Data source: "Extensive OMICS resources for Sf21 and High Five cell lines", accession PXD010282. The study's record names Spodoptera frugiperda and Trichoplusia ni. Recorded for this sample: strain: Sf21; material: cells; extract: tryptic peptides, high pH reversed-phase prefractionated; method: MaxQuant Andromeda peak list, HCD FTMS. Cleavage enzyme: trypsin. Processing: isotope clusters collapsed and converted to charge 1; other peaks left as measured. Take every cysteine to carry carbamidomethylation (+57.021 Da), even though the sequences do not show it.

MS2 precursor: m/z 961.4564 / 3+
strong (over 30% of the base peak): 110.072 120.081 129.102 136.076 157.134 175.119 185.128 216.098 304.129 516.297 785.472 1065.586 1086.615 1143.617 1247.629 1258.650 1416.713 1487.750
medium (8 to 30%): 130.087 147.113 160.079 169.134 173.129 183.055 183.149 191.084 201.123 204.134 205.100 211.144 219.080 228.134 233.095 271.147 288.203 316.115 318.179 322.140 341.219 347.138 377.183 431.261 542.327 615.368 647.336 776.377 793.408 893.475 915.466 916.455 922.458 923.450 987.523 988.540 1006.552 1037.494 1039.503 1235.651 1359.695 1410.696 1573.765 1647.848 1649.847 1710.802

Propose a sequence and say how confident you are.
ALMTDEDSPIVHYYPINFETDLNGK
Confidence: confident, 99%
Close rivals: none close

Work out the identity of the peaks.
mz,ion
110.072,imm(H)
120.081,imm(F)
129.102,y1-18
130.087,y1-17
136.076,imm(Y)
147.113,y1
157.134,a2
185.128,b2
204.134,y2
318.179,y3
431.261,y4
647.336,y6
776.377,y7
923.450,y8
1037.494,y9
1247.629,y11
1410.696,y12
1573.765,y13
1710.802,y14

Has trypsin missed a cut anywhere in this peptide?
No missed sites.

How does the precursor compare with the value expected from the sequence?
Calculated m/z: 961.4566; error: -0.2 ppm.

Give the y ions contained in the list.
y1, y2, y3, y4, y6, y7, y8, y9, y11, y12, y13 and y14.